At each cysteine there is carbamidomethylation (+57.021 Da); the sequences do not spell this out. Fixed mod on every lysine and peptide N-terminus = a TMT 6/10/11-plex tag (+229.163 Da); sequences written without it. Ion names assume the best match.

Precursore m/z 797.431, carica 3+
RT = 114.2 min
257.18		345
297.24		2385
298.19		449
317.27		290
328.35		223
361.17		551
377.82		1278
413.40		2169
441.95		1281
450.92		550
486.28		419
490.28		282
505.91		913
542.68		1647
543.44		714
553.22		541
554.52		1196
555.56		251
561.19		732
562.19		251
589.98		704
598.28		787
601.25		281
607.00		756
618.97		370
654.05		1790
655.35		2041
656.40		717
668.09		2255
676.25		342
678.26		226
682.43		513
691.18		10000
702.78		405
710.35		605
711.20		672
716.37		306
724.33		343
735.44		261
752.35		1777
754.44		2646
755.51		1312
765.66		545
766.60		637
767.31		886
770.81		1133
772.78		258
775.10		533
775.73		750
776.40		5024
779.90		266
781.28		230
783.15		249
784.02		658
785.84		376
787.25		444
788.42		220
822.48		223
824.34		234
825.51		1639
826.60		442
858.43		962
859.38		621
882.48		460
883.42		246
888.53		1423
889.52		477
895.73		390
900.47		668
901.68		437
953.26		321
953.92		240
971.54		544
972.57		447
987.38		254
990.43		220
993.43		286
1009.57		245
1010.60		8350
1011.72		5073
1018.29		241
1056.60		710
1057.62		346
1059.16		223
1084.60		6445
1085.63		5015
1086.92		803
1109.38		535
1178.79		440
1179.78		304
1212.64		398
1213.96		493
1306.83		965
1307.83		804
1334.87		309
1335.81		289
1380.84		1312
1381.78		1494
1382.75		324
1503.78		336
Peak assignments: y2 +WR = 361.17; y3 +E = 490.28; y4 +A = 561.19; y7 +PLE = 900.47; y8 +S = 987.38; y9 +P = 1084.60; y10 +Q = 1212.64; y10^2 = 607.00; y12 +PA = 1380.84; y12^2 = 691.18; b1 +S = 317.27; b5 = 655.35; b6 +V = 754.44; b6^2 = 377.82; b7 +A = 825.51; b7^2 = 413.40; b9 +GQ = 1010.60; b9^2 = 505.91; b10^2 +P = 554.52; b11 +A = 1178.79; b12 +Q = 1306.83; b12^2 = 654.05; b8^2 or y7-18^2 = 441.95; y9^2 or b4 = 542.68; y4+i = 562.19; b5+i = 656.40; b6+i = 755.51; b7+i = 826.60; b9+i = 1011.72; y9+i = 1085.63; b11+i = 1179.78; b12+i = 1307.83
Peptide candidates: {"SPGALVAGQPAQPSPLEAEWR": "very high, 99%"}
Modifications: only the fixed ones
Theoretical neutral mass: 2389.2593 Da
Share of listed intensity explained: 60%
Bond coverage: 13 of 20
Protein match: Pre-mRNA-splicing factor cwc2 (PAPYR_5038, A0ABQ8UKN5)
Protein positions: 356-376
Order not fixed by the main ion series: P2-L5, G8-Q9, P15-E17, W20-R21

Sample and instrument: The biological source of the sample is Paratrimastix pyriformis. Recorded for this sample: material: cells; tmt channels: differential centrifugation subcellular fractions (LOPIT). The digestion used trypsin. The instrument in this experiment was Orbitrap Fusion; ions were fragmented by CID. Fragment tolerance: 0.5 m/z.